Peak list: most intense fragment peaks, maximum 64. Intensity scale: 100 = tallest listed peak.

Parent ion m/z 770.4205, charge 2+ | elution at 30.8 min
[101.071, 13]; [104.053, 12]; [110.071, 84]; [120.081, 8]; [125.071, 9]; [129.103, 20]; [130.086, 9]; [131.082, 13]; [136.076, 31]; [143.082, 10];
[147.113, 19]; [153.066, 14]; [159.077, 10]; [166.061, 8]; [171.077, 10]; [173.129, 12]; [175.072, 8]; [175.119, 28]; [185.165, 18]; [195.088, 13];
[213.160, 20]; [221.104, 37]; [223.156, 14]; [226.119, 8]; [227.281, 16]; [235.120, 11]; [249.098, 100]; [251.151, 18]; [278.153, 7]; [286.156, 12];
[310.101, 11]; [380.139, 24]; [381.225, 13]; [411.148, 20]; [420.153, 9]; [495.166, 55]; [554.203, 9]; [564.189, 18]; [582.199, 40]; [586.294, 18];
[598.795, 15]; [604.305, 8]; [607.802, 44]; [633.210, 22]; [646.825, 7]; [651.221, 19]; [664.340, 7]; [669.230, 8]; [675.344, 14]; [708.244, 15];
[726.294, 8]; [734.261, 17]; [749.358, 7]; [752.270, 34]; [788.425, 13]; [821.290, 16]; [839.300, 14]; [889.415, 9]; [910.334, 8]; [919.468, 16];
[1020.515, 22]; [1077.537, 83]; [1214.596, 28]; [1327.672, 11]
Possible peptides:
* VILHGTMLAAAESAR (confident, 99%)
Modified residues: none
Monoisotopic mass: 1538.8239 Da
Observed mass: 1538.826 Da
Order taken from the database: V1-I2, A10-A14
Marked peaks: [(104.053, "M immonium"), (110.071, "H immonium"), (175.119, "y1"), (185.165, "a2"), (213.160, "b2"), (586.294, "y6-H2O"), (598.795, "y12-H2O(2+)"), (604.305, "y6"), (607.802, "y12(2+)"), (664.340, "y13(2+)"), (675.344, "y7"), (788.425, "y8"), (919.468, "y9"), (1020.515, "y10"), (1077.537, "y11"), (1214.596, "y12"), (1327.672, "y13")]

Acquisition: Proteins were cut into peptides with trypsin. Acquired with HCD fragmentation.